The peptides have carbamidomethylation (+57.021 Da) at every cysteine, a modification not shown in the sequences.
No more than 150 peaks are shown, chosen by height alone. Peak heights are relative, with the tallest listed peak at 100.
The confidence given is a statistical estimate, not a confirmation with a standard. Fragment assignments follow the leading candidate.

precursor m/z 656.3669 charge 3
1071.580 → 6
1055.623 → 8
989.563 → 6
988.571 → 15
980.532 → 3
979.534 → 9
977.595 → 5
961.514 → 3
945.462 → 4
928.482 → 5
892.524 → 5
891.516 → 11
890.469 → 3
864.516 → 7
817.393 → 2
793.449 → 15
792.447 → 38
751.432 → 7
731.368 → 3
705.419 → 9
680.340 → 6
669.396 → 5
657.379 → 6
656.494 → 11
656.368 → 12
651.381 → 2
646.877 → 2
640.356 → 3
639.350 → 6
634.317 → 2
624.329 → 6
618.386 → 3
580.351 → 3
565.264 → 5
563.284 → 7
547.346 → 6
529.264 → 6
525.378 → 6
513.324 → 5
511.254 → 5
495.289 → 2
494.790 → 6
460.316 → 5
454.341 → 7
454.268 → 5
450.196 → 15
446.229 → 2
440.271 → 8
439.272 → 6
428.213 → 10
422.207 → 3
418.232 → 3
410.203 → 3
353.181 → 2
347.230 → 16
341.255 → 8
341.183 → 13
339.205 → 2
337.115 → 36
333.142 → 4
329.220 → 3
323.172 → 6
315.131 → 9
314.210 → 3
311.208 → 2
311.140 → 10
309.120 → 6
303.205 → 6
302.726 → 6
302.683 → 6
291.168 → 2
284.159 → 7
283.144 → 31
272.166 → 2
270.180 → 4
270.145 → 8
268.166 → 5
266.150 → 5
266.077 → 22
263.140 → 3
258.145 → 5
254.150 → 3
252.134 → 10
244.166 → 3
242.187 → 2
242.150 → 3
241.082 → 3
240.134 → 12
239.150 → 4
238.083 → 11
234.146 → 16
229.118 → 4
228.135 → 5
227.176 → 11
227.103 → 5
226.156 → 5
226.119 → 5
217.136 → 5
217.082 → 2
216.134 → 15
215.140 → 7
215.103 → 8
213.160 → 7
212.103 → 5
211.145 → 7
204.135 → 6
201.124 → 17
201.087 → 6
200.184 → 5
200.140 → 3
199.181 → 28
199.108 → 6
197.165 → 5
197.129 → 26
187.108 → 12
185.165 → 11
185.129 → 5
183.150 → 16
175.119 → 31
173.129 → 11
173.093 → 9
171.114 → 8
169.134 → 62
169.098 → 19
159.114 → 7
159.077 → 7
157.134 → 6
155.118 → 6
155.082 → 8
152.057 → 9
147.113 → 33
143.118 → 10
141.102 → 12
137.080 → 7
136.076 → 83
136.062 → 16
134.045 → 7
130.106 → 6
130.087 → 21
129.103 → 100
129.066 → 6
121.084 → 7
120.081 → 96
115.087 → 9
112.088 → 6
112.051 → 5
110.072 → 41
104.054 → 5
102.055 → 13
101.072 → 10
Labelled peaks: 147.11 is y1 | 234.15 is y2 | 347.23 is y3 | 460.32 is y4 | 547.35 is y5 | 618.39 is y6 | 705.42 is y7 | 792.45 is y8 | 891.52 is y9 | 988.57 is y10 | 494.79 is y10++ | 311.14 is b2 | 639.35 is b5 | 979.53 is b9 | 129.10 is y1-H2O | 130.09 is y1-NH3 | 216.13 is y2-H2O | 329.22 is y3-H2O | 890.47 is b8-H2O | 961.51 is b9-H2O | 283.14 is a2 | 656.37 is parent+++ | 252.13 is internal PAT-H2O | 266.15 is internal PVS-H2O | 268.17 is internal APV | 270.15 is internal PAT | 284.16 is internal PVS | 314.21 is internal SIL | 333.14 is internal SSAS | 341.18 is internal PATA | 529.26 is internal PVSSAS | 120.08 is immonium F | 136.08 is immonium Y | 121.08 is immonium F M+1 | 130.11 is y1-H2O M+1 | 137.08 is immonium Y M+1 | 217.14 is y2-H2O M+1 | 495.29 is y10++ M+1 | 640.36 is b5 M+1 | 793.45 is y8 M+1 | 892.52 is y9 M+1 | 980.53 is b9 M+1
Best match: YFSKLPATAPVSSASILSK (confidence 99%)
Elemental formula: C91H147N21O27; Calculated monoisotopic mass: 1966.0775 Da; Error: +0.7 ppm; Bond coverage: 12 of 18

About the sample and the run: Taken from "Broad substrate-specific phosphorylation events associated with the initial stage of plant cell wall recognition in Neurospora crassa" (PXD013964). The sample material stems from Neurospora crassa. Sample details: strain: FGSC 2489; genotype: wild type; medium: Vogel's salts, pre-grown on 2% sucrose; treatment: glucomannodextrins; dose: 2 mM; time: 2 minute; extract: IMAC phosphopeptide enrichment. For digestion, trypsin was used. MS/MS acquired on Q Exactive.